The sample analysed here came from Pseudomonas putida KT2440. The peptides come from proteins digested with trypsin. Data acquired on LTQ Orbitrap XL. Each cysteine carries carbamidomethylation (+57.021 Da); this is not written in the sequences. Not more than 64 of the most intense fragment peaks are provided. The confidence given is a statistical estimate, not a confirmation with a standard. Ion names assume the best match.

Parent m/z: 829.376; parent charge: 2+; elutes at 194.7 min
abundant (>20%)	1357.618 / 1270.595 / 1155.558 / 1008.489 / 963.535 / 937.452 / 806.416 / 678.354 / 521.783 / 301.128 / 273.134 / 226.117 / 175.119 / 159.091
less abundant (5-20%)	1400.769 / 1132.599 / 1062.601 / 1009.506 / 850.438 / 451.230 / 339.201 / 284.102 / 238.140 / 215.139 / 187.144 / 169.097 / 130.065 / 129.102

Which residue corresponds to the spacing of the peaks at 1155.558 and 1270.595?
Peak-to-peak difference 115.037; matches aspartate (D), residue mass 115.027.

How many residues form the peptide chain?
Number of residues: 14.

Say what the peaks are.
1357.618	y12
273.134	a2
937.452	y8
1008.489	y9
301.128	b2
678.354	y6
1270.595	y11
1155.558	y10
806.416	y7
175.119	y1
159.091	imm(W)
284.102	b2-NH3
451.230	y3

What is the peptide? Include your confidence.
NWSDFAMQGAVFER 99%

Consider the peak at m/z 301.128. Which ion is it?
m/z 301.128 corresponds to b2, i.e. the first 2 residues (NW), charge 1+.

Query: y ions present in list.
y1, y3, y6, y7, y8, y9, y10, y11 and y12.